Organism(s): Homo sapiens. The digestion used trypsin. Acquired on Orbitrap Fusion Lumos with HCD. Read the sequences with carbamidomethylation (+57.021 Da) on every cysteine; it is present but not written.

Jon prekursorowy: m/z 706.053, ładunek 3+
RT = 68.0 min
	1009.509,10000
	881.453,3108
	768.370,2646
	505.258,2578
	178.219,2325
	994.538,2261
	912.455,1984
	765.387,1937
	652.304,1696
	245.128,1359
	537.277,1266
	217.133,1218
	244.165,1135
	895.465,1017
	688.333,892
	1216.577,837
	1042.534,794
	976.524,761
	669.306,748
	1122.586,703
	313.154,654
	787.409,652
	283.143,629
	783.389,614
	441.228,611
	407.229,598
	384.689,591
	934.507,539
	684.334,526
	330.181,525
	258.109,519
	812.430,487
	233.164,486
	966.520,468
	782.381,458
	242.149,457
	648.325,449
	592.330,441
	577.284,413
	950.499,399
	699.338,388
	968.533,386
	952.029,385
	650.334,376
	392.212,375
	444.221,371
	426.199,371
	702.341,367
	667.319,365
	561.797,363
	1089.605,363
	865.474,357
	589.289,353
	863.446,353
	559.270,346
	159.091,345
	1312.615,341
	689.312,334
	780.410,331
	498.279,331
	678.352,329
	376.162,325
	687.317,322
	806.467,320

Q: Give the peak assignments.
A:
mz,ion
537.277,y4
652.304,y5
765.387,y6
912.455,y7
1009.509,y8
505.258,y8^2
1122.586,y9
561.797,y9^2
669.306,b7
768.370,b8
881.453,b9
994.538,b10
863.446,b9-H2O
976.524,b10-H2O
1089.605,b11-H2O
217.133,internal-PF-CO
245.128,internal-PF

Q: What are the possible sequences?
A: TPQGPGMVLLLPFIDSFQR (high, 90%)

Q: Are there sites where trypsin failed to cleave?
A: No, none.

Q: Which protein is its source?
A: Stomatin-like protein 1 (STOML1, Q9UBI4), residues 98 to 116.

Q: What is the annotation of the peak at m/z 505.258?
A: At m/z 505.258 the ion is y8^2, which denotes the last 8 residues (PFIDSFQR), charge 2+.